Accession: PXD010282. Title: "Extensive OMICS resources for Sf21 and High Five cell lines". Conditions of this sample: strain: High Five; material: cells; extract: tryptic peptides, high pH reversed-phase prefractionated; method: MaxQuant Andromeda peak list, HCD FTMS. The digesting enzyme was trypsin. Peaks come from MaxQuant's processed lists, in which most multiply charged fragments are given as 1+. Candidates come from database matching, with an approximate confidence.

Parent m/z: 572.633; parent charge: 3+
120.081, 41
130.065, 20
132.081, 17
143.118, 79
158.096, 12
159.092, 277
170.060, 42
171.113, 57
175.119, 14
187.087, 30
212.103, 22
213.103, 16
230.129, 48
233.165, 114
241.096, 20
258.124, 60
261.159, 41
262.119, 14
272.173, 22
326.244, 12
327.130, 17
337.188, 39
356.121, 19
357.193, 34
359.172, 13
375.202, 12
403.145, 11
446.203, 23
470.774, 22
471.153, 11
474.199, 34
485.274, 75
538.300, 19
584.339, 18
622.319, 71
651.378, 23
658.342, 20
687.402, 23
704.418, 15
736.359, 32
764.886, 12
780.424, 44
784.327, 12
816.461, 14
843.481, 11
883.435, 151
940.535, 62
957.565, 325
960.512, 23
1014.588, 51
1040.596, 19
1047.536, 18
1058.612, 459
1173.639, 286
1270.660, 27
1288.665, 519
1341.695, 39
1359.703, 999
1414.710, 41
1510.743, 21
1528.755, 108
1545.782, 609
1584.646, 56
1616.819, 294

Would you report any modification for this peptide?
No.

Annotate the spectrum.
143.12 → a2+
159.09 → Imm-W
171.11 → b2+
175.12 → y1+
230.13 → internal-AW-CO
258.12 → internal-AW
272.17 → y2+
357.19 → b3+
403.15 → internal-ADDT
470.77 → y8-NH3++
704.42 → y5+
764.89 → y13-NH3++
843.48 → y7-NH3+
940.54 → y8-NH3+
957.57 → y8+
1040.60 → y9-H2O+
1058.61 → y9+
1173.64 → y10+
1270.66 → y11-H2O+
1288.67 → y11+
1341.70 → y12-H2O+
1359.70 → y12+
1528.76 → y13-NH3+
1545.78 → y13+
1616.82 → y14+

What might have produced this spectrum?
VAWADDTPGVLYRPR, 99%

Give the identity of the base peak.
Ion y12+ is the peak at m/z 1359.703: the last 12 residues (ADDTPGVLYRPR), charge 1+.

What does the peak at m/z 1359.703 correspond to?
m/z 1359.703 is y12+: the last 12 residues (ADDTPGVLYRPR), charge 1+.

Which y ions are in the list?
y1, y2, y5, y8, y9, y10, y11, y12, y13 and y14.